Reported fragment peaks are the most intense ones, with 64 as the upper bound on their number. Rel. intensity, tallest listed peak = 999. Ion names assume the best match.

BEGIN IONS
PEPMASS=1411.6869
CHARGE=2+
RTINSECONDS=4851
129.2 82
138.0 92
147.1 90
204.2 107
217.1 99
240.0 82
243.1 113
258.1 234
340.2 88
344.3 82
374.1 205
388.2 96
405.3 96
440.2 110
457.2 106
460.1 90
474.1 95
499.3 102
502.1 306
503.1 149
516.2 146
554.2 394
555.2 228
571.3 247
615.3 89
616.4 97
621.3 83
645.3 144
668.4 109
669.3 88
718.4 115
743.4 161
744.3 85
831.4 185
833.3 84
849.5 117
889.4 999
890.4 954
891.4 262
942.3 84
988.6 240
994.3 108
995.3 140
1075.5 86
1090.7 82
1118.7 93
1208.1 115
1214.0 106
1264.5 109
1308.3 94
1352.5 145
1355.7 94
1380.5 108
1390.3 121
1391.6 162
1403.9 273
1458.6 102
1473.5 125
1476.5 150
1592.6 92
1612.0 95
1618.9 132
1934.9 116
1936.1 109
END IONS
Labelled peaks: y1 (147.1) | y3 (388.2) | y4 (516.2) | y5 (645.3) | y7 (889.4) | y8 (988.6) | y10 (1264.5) | b2 (243.1) | b3 (344.3) | b4 (457.2) | b5 (571.3) | b6 (668.4) | b7 (831.4) | b8 (994.3) | y2-NH3 (258.1) | y4-NH3 (499.3) | b4-NH3 (440.2) | b5-NH3 (554.2)
Peptide call: KNTLNPYYNESFSFEVPFEQIQK
How sure: secure
Molecular formula: C131H188N30O40
Precursor mass error: -0.2 ppm
Bonds covered: 14 of 22
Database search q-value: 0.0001
Protein: Synaptotagmin-1 (Syt1, P46096)
Protein positions: 332-354
Taxon: Mus musculus

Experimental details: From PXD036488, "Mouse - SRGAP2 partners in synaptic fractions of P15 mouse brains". This one is from Mus musculus. Sample details: strain: Swiss; material: brain synaptic membrane fraction; time: postnatal day 15; extract: co-immunoprecipitation, on-bead tryptic digest. Proteolytic enzyme: trypsin. MS/MS on Orbitrap Fusion, fragmentation by HCD. Fragments were measured at unit resolution, so match them within 0.5 m/z.